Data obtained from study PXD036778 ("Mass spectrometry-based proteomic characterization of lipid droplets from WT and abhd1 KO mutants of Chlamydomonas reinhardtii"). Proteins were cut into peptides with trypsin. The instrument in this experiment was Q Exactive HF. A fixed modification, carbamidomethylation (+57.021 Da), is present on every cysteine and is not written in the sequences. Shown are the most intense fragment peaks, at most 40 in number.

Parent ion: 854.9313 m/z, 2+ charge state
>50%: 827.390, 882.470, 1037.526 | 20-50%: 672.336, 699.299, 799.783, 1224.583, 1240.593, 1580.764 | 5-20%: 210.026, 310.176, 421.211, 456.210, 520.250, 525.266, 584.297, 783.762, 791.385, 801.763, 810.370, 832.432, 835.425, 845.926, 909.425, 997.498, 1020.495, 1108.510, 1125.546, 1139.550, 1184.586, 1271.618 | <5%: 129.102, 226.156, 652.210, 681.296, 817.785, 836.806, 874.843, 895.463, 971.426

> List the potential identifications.
KPGSVDQDPIFSQYK
How sure: near certain
Not ruled out: none in contention

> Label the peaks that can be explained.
{"129.10": "y1-H2O", "226.16": "b2", "310.18": "y2", "421.21": "y3-NH3", "456.21": "internal PGSVD", "525.27": "y4", "584.30": "b6", "672.34": "y5", "810.37": "b8-NH3", "827.39": "b8", "845.93": "p-H2O²⁺", "882.47": "y7", "997.50": "y8", "1020.50": "b10-NH3", "1037.53": "b10", "1108.51": "y9-NH3", "1125.55": "y9", "1184.59": "b11", "1240.59": "y10", "1271.62": "b12", "1580.76": "y14"}

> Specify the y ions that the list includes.
y2, y4, y5, y7, y8, y9, y10 and y14.

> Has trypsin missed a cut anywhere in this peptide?
Missed sites: 0.